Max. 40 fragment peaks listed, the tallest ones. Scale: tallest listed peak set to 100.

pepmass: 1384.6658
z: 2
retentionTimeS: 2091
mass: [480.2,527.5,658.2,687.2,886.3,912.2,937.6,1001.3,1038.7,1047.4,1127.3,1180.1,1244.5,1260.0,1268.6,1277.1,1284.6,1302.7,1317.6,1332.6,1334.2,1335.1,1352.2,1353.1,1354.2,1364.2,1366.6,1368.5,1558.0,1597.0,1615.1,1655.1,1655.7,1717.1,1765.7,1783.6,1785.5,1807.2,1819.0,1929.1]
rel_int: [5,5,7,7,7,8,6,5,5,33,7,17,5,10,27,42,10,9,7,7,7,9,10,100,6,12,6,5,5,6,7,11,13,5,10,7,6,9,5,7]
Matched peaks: 480.2 -> y4; 658.2 -> b6-H2O; 886.3 -> b8; 937.6 -> y9; 1047.4 -> y20^2; 1302.7 -> b25-H2O^2; 1334.2 -> y25^2; 1765.7 -> y17-H2O; 1783.6 -> y17
Assignment: TDC[+57.0215]GLEPLVEGAKGEQM[+15.9949]TAGLDGYIK
How sure: 0.90
Other contenders: -
Formula: C117H190N30O43S2
Theoretical neutral mass: 2767.3044 Da
Bonds covered: 6 of 25
Organism: Trypanosoma brucei

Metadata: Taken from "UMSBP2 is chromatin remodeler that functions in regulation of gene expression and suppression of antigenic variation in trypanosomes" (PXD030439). The sample was prepared from Trypanosoma brucei. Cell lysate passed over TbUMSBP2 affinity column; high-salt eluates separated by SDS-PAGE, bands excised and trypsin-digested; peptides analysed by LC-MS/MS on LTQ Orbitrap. Protease for the digest: trypsin. Which instrument and fragmentation? LTQ Orbitrap and CID. Fragment tolerance: 0.5 m/z.